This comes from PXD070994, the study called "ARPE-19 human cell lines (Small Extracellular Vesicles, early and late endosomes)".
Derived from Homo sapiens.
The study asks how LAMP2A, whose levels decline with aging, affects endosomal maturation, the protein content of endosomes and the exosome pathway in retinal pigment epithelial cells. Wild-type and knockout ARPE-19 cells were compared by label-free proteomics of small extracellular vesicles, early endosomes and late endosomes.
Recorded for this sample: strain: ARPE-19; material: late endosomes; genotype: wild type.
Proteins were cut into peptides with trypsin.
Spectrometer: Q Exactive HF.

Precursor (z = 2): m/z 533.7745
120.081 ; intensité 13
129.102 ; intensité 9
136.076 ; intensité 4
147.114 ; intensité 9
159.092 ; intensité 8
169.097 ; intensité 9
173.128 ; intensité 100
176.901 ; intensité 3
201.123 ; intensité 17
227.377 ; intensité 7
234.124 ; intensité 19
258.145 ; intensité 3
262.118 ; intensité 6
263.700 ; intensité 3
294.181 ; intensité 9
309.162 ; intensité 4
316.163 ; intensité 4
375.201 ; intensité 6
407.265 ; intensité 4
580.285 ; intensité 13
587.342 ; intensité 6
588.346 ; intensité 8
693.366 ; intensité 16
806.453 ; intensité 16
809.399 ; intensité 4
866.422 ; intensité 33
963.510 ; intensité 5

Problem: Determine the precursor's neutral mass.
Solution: 1065.534 Da, calculated as (m/z − 1.00728) × 2.

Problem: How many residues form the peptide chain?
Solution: 10 residues in total.

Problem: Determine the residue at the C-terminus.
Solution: K, lysine.

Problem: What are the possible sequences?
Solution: {"SLGSADELFK": "almost certain, 99%"}

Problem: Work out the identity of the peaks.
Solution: imm. F at 120.081, y1-H2O at 129.102, y1 at 147.114, a2 at 173.128, b2 at 201.123, b3 at 258.145, y2 at 294.181, y3 at 407.265, y7 at 809.399, y8 at 866.422